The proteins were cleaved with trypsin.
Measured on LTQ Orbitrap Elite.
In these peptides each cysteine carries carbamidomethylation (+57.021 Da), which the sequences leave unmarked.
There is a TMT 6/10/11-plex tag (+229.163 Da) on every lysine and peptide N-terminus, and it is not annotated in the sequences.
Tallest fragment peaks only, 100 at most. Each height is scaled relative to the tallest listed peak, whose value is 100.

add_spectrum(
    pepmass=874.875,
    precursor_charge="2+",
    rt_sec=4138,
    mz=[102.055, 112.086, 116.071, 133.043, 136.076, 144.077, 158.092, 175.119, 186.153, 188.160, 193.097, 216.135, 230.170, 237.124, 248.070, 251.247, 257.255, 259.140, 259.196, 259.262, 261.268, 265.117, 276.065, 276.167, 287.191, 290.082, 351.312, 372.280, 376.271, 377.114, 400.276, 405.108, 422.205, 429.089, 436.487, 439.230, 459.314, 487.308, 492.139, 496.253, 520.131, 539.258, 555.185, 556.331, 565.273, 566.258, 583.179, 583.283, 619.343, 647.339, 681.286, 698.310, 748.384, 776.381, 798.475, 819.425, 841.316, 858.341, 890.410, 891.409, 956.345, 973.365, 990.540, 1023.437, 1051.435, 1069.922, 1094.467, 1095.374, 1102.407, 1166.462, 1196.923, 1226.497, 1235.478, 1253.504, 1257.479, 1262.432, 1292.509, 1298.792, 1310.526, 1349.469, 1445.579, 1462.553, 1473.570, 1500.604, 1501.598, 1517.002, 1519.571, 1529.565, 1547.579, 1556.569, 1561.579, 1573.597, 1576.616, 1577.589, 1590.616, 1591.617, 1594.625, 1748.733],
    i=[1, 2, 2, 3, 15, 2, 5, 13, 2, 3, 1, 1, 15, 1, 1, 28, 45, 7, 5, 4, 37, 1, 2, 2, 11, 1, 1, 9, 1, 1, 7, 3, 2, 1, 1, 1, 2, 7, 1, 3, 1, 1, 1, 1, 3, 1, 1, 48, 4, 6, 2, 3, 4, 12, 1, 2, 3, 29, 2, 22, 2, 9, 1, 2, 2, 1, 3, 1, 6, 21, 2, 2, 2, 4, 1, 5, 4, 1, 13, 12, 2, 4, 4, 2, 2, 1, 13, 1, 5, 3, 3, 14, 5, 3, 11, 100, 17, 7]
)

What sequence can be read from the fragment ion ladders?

The neutral mass calculated from the precursor m/z 874.875 and charge 2+ is 1747.735 Da.

Starting from water plus a proton (19.018), the y series reads from the C-terminus:
y1 175.119: +156.101 = R
y2 276.167: +101.048 = T
y3 439.230: +163.063 = Y
y4 496.253: +57.023 = G
y5 583.283: +87.030 = S
y6 698.310: +115.027 = D
y7 858.341: +160.031 = C(+57.02)
y8 973.365: +115.024 = D
y9 1102.407: +129.042 = E
y10 1262.432: +160.025 = C(+57.02)
y11 1349.469: +87.037 = S
y12 1462.553: +113.084 = L/I
Intact peptide (MH+) less the final y ion: 286.19 = G with the terminal +229.16

b ions: N-terminus first, starting mass one proton (1.007):
b1 287.191: +286.184 = G with the terminal +229.16
b2 400.276: +113.085 = L/I
b3 487.308: +87.032 = S
b4 647.339: +160.031 = C(+57.02)
b5 776.381: +129.042 = E
b6 891.409: +115.028 = D
b7 1051.435: +160.026 = C(+57.02)
b8 1166.462: +115.027 = D
b9 1253.504: +87.042 = S
b10 1310.526: +57.022 = G
b11 1473.570: +163.044 = Y
From the last b ion to the whole peptide (MH+ - H2O): 257.16 = perhaps R + T (order unknown)

The peptide GLSCEDCDSGYTR is the match, with a theoretical mass of 1747.734 Da. The steps do not tell L from I, so the letters chosen there are not shown by the ladders.

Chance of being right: 99%
Explained peaks:
102.06  imm. E
112.09  imm. R-NH3
133.04  imm. C(cam)
136.08  imm. Y
158.09  y1-NH3
175.12  y1
230.17  cleaved tag
237.12  int. YT-CO
248.07  int. SC
259.14  y2-NH3
259.20  a1
265.12  int. YT
276.07  int. DC
276.17  y2
287.19  b1
290.08  int. CE
372.28  a2
377.11  int. SCE
400.28  b2
405.11  int. CED
422.21  y3-NH3
439.23  y3
459.31  a3
487.31  b3
492.14  int. SCED
496.25  y4
520.13  int. EDCD
565.27  y5-H2O
566.26  y5-NH3
583.28  y5
619.34  a4
647.34  b4
681.29  y6-NH3
698.31  y6
748.38  a5
776.38  b5
841.32  y7-NH3
858.34  y7
891.41  b6
956.35  y8-NH3
973.37  y8
1023.44  a7
1051.44  b7
1102.41  y9
1166.46  b8
1235.48  b9-H2O
1253.50  b9
1262.43  y10
1292.51  b10-H2O
1310.53  b10
1349.47  y11
1445.58  a11
1462.55  y12
1473.57  b11
1748.73  precursor